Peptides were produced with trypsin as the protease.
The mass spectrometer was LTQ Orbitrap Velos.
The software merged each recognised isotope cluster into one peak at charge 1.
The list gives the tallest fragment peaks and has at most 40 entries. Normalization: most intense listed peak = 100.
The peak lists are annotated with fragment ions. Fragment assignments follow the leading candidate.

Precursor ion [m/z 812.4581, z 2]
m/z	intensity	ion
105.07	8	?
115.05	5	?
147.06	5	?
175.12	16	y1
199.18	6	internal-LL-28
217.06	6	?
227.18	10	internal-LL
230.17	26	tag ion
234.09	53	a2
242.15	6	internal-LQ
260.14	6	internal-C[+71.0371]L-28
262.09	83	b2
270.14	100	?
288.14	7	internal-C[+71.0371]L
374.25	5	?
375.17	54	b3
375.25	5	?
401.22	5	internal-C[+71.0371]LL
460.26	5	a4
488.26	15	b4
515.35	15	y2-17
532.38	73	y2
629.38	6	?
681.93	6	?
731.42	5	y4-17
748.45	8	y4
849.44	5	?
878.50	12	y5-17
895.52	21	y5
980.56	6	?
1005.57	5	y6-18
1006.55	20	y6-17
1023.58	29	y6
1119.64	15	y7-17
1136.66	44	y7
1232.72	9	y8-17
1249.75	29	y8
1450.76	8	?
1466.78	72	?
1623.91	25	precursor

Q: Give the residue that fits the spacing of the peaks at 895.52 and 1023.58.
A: A residue mass of 128.06, that of glutamine (Q), matches the observed gap of 128.06.

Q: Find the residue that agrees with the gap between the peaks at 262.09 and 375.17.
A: The gap comes to 113.08. The residue that fits is leucine or isoleucine (L/I), residue mass 113.08.

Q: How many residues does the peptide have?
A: It has 11 residues.

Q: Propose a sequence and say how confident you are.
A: SC[+71.0371]LLLQFTDK[+229.1629]R
Probability: 0.99

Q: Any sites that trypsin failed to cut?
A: 1 skipped, after K10.

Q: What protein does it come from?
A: Ras-related protein Rab-2A (Rab2a, P53994), residues 20 to 30 (not unique: other genes encoding it, 1).